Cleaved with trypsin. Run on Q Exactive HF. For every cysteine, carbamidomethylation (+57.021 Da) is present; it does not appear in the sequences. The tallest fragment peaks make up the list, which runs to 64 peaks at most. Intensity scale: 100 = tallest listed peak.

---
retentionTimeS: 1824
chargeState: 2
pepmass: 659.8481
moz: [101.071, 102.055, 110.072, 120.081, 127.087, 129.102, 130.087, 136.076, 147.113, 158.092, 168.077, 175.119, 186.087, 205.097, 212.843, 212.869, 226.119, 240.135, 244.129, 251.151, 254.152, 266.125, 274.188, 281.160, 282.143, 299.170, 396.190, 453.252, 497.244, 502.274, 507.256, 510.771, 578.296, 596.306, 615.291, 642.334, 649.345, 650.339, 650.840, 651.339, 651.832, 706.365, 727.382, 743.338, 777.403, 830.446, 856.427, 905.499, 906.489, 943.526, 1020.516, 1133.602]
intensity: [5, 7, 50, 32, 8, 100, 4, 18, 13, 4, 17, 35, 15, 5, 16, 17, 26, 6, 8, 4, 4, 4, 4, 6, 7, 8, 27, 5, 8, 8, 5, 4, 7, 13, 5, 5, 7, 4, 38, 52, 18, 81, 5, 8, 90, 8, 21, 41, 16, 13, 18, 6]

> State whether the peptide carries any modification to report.
No, nothing to report.

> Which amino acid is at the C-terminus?
Residue: arginine (R).

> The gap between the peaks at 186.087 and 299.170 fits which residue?
The difference is 113.083, which corresponds to leucine or isoleucine (L/I), residue mass 113.084.

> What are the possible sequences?
QGLDKAGFNNVR
Conf.: secure
Runners-up: none in contention

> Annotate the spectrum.
m/z 101.071: a1
m/z 120.081: immonium F
m/z 158.092: a2
m/z 168.077: b2-H2O
m/z 175.119: y1
m/z 186.087: b2
m/z 205.097: int. GF
m/z 244.129: int. DK
m/z 274.188: y2
m/z 281.160: b3-H2O
m/z 282.143: b3-NH3
m/z 299.170: b3
m/z 396.190: b4-H2O
m/z 453.252: y8++
m/z 502.274: y4
m/z 510.771: y9++
m/z 596.306: b6-NH3
m/z 649.345: y5
m/z 650.840: precursor-H2O++
m/z 651.339: precursor-NH3++
m/z 706.365: y6
m/z 777.403: y7
m/z 905.499: y8
m/z 1020.516: y9
m/z 1133.602: y10

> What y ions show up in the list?
y1, y2, y4, y5, y6, y7, y8, y9 and y10.

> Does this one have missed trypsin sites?
1, after K5.

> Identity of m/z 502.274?
The ion y4 gives the peak at m/z 502.274; it corresponds to the last 4 residues (NNVR), charge 1+.

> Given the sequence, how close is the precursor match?
Calculated m/z 659.8468 implies an error of +2.0 ppm.